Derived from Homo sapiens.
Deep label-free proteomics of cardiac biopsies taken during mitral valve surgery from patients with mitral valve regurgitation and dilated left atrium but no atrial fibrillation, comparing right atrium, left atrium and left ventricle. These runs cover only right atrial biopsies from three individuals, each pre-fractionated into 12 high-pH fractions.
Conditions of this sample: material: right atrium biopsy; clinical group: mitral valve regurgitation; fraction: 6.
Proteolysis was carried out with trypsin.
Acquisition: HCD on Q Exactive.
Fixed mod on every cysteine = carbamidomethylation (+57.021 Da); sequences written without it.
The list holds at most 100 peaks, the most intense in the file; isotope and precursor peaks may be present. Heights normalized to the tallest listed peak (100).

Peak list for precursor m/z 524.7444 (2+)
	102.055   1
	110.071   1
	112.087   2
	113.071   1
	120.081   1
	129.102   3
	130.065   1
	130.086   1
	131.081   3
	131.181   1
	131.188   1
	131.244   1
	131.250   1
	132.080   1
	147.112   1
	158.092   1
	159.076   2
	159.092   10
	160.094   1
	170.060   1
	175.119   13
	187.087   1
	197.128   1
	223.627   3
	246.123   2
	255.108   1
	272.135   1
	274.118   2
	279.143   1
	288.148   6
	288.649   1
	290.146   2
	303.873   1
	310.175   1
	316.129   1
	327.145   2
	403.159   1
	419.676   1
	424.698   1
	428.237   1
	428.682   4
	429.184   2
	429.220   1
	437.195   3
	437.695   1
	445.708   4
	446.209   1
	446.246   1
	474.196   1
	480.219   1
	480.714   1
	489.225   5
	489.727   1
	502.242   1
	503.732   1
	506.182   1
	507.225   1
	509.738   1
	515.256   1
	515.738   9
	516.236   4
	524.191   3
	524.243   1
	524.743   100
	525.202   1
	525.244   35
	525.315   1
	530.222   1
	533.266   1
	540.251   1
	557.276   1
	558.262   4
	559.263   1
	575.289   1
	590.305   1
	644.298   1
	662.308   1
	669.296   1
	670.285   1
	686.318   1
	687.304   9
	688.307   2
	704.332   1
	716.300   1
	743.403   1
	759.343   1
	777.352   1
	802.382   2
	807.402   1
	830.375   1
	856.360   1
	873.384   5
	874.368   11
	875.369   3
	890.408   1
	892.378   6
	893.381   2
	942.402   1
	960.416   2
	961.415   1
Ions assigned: 175.119: y(1); 290.146: y(2); 446.246: y(3); 575.289: y(4); 288.148: y(4)^2; 704.332: y(5); 890.408: y(6); 445.708: y(6)^2; 489.225: y(7)^2; 159.076: b(2); 474.196: b(4); 759.343: b(6); 874.368: b(7); 158.092: y(1)-NH3; 272.135: y(2)-H2O; 428.237: y(3)-H2O; 429.220: y(3)-NH3; 557.276: y(4)-H2O; 558.262: y(4)-NH3; 279.143: y(4)-H2O^2; 686.318: y(5)-H2O; 687.304: y(5)-NH3; 873.384: y(6)-NH3; 437.195: y(6)-NH3^2; 960.416: y(7)-NH3; 480.219: y(7)-H2O^2; 480.714: y(7)-NH3^2; 327.145: b(3)-H2O; 856.360: b(7)-H2O; 428.682: b(7)-H2O^2; 131.081: a(2); 515.738: p-H2O^2; 524.743: p^2; 246.123: int(SW-CO); 274.118: int(SW); 316.129: int(WE); 403.159: int(SWE); 530.222: int(EERD); 102.055: immonium E; 112.087: immonium R-NH3; 159.092: immonium W; 160.094: immonium W 13C; 288.649: y(4)^2 13C; 429.184: b(7)-H2O^2 13C; 437.695: y(6)-NH3^2 13C; 446.209: y(6)^2 13C; 489.727: y(7)^2 13C; 516.236: p-H2O^2 13C; 525.244: p^2 13C; 559.263: y(4)-NH3 13C; 688.307: y(5)-NH3 13C; 875.369: b(7) 13C; 961.415: y(7)-NH3 13C
Likeliest peptide: ASWEERDR (near certain)
Modifications: none; Elemental formula: C43H65N15O16; Calculated mass: 1047.4734 Da; Precursor error: +0.8 ppm; Bond coverage: 7 of 7; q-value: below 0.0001; Observed mass: 1047.474 Da; Order taken from the database: none